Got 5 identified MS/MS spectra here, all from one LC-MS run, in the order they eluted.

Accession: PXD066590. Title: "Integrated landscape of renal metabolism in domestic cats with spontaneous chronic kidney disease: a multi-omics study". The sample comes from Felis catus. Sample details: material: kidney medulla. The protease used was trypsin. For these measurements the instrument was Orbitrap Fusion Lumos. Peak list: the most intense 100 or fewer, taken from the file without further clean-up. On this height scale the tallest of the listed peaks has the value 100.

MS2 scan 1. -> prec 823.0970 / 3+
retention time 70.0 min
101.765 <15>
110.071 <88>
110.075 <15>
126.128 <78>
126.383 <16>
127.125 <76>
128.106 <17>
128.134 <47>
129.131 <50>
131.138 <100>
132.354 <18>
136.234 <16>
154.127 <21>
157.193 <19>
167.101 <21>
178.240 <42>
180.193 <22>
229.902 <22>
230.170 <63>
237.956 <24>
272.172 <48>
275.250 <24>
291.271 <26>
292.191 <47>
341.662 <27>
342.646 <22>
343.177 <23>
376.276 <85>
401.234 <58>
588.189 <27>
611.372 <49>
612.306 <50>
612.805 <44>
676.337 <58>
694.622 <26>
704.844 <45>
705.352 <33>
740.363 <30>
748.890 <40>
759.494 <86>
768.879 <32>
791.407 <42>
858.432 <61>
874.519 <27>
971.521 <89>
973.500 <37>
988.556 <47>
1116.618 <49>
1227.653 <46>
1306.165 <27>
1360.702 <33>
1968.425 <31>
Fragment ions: 376.276: y1 +K[TMT6plex], 759.494: y5, 874.519: y6 +N[Deamidated], 988.556: y8 +GG, 1116.618: y10 +GA, 748.890: y13^2 +HDQ, 401.234: b2 +[TMT6plex]-GN, 611.372: b4 +PI, 858.432: b6 +C[Carbamidomethyl]S, 971.521: b7 +L, 612.306: b9^2 +HD, 676.337: b10^2 +Q, 704.844: b11^2 +G, 740.363: b12^2 +A, 768.879: b13^2 +G, 1227.653: y11-17, 110.071: immonium H, 230.170: intact tag, 126.128: reporter ion, 127.125: reporter ion, 128.134: reporter ion, 129.131: reporter ion, 131.138: reporter ion, 612.805: b9^2+i
Interpretation: [TMT6plex]-GNPIC[Carbamidomethyl]SLHDQGAGGN[Deamidated]GNVLK[TMT6plex] 0.99

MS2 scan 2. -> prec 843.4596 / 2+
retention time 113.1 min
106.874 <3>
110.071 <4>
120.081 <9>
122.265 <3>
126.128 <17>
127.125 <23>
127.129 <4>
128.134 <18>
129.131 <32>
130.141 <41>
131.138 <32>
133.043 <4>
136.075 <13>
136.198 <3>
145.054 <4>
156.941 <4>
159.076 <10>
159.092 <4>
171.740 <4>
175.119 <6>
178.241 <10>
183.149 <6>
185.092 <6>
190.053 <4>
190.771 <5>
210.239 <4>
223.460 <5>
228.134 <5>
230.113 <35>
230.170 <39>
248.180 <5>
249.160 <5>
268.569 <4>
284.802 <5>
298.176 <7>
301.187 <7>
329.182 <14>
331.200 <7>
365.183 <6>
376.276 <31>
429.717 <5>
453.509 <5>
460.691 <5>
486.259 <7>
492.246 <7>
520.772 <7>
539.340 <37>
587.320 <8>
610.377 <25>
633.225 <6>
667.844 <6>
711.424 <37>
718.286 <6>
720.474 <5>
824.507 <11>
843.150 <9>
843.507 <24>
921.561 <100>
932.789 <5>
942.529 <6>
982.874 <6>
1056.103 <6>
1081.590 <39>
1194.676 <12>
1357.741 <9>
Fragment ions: 376.276: y1 +K[TMT6plex], 539.340: y2 +Y, 610.377: y3 +A, 711.424: y4 +T, 824.507: y5 +L, 921.561: y6 +P, 1081.590: y7 +C[Carbamidomethyl], 1194.676: y8 +L, 1357.741: y9 +Y, 159.076: b2 +TG, 230.113: b3 +A, 329.182: b4 +V, 492.246: b5 +Y, 587.320: b6-18, 301.187: a4, 228.134: internal GAV, 133.043: immonium C(cam), 136.075: immonium Y, 230.170: intact tag, 126.128: reporter ion, 127.125: reporter ion, 127.129: reporter ion, 128.134: reporter ion, 129.131: reporter ion, 130.141: reporter ion, 131.138: reporter ion
Interpretation: TGAVYLC[Carbamidomethyl]PLTAYK[TMT6plex] 0.99

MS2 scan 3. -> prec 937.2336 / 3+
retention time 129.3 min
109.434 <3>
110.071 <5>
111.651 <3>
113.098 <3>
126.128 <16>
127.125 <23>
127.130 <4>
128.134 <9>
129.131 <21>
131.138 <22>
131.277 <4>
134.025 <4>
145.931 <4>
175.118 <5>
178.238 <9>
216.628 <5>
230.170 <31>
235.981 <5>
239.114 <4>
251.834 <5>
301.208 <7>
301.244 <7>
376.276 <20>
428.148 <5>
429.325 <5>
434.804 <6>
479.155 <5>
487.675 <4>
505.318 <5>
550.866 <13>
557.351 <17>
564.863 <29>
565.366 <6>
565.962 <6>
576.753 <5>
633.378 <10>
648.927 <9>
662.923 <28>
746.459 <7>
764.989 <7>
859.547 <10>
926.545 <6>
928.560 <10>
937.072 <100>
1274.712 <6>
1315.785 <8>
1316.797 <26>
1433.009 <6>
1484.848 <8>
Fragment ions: 376.276: y1 +K[TMT6plex], 505.318: y2 +E, 633.378: y3 +Q, 746.459: y4 +I, 859.547: y5 +L, 1274.712: y9, 1484.848: y11 +PL, 301.208: b1 +[TMT6plex]-A, 434.804: b4^2 +PLK[TMT6plex], 564.863: b6^2 +PY, 662.923: b8^2 +PV, 230.170: intact tag, 126.128: reporter ion, 127.125: reporter ion, 127.130: reporter ion, 128.134: reporter ion, 129.131: reporter ion, 131.138: reporter ion, 565.366: b6^2+i
Interpretation: [TMT6plex]-APLK[TMT6plex]PYPVPLSDNVLIQEK[TMT6plex] as its M+1 isotope 0.99

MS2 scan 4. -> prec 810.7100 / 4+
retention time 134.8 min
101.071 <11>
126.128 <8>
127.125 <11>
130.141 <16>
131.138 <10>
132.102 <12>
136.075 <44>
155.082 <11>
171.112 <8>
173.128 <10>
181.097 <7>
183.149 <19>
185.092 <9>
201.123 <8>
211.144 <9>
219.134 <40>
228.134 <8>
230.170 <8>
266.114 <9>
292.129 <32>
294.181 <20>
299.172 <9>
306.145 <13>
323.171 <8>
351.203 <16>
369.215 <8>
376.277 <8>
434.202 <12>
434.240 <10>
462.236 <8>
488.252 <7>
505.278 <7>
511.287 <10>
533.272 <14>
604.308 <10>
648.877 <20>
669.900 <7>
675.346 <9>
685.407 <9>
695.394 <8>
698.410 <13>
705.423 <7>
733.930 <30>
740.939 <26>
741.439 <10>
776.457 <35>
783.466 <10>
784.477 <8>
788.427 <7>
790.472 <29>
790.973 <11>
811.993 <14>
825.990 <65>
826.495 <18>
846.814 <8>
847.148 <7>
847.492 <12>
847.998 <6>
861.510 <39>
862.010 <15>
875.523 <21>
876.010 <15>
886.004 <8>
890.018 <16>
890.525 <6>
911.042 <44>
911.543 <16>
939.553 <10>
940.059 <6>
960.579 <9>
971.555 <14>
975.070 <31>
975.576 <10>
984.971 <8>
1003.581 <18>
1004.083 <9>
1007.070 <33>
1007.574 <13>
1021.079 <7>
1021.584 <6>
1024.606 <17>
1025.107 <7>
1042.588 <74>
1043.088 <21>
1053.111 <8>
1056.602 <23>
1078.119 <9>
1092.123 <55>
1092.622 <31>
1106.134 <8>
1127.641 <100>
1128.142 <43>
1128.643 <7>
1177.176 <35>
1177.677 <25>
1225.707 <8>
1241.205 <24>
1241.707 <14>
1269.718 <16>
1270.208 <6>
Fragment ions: 132.102: y1 +L, 219.134: y2 +S, 306.145: b3 +AAY, 434.202: b4 +Q, 533.272: b5 +V, 604.308: b6 +A, 675.346: b7 +A, 788.427: b8 +L, 886.004: b15^2, 1007.070: b17^2 +IE, 1042.588: b18^2 +A, 695.394: b18^3, 1092.123: b19^2 +V, 1127.641: b20^2 +A, 1177.176: b21^2 +V, 1241.205: b22^2 +Q, 1269.718: b23^2 +G, 846.814: b23^3, 201.123: y2-18, 1225.707: b10-17, 505.278: a5, 299.172: internal QVA, 369.215: internal GPLT, 462.236: internal AYQV, 101.071: immonium Q, 136.075: immonium Y, 230.170: intact tag, 126.128: reporter ion, 127.125: reporter ion, 130.141: reporter ion, 131.138: reporter ion, 847.148: b23^3+i, 1007.574: b17^2+i, 1043.088: b18^2+i, 1092.622: b19^2+i, 1128.142: b20^2+i, 1128.643: b20^2+2i, 1177.677: b21^2+i, 1241.707: b22^2+i
Interpretation: AAYQVAALPK[TMT6plex]GSRVEIEAVAVQGPLTTASL 0.99

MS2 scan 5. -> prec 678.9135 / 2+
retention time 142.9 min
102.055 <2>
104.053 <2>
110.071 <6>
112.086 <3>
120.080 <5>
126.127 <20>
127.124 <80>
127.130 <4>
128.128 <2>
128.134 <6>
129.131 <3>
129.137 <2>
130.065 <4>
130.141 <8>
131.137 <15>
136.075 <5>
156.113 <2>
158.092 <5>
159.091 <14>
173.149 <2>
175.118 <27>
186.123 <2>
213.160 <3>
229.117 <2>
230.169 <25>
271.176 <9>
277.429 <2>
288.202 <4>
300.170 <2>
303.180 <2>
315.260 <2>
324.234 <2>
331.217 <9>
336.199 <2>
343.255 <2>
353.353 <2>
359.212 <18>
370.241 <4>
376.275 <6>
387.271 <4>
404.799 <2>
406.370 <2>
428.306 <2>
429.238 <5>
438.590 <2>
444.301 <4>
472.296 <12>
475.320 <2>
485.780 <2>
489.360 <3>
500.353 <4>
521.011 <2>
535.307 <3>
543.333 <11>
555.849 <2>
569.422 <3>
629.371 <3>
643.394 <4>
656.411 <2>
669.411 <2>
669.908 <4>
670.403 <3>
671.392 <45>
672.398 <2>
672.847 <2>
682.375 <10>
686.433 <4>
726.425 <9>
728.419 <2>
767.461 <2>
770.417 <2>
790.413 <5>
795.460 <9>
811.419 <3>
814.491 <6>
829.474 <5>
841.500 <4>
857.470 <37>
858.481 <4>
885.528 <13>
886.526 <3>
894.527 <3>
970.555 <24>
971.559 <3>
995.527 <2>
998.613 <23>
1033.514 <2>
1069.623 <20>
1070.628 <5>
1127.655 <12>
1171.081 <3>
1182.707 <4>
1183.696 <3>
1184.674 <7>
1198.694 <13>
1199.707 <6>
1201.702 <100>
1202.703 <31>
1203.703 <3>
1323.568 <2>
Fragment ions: 175.118: y1 +R, 288.202: y2 +L, 387.271: y3 +V, 500.353: y4 +L, 686.433: y5 +W, 814.491: y6 +Q, 885.528: y7 +A, 998.613: y8 +L, 359.212: b1 +[TMT6plex]-E, 472.296: b2 +L, 543.333: b3 +A, 671.392: b4 +Q, 857.470: b5 +W, 970.555: b6 +L, 1069.623: b7 +V, 1182.707: b8 +L, 158.092: y1-17, 271.176: y2-17, 370.241: y3-17, 669.411: y5-17, 331.217: a1, 444.301: a2, 643.394: a4, 829.474: a5, 669.908: prec-18^2, 213.160: internal LV, 300.170: internal WL, 102.055: immonium E, 112.086: immonium R-17, 159.091: immonium W, 230.169: intact tag, 126.127: reporter ion, 127.124: reporter ion, 127.130: reporter ion, 128.128: reporter ion, 128.134: reporter ion, 129.131: reporter ion, 129.137: reporter ion, 130.141: reporter ion, 131.137: reporter ion, 670.403: prec-18^2+i, 672.398: b4+i, 858.481: b5+i, 886.526: y7+i, 971.559: b6+i, 1070.628: b7+i
Interpretation: [TMT6plex]-ELAQWLVLR 0.99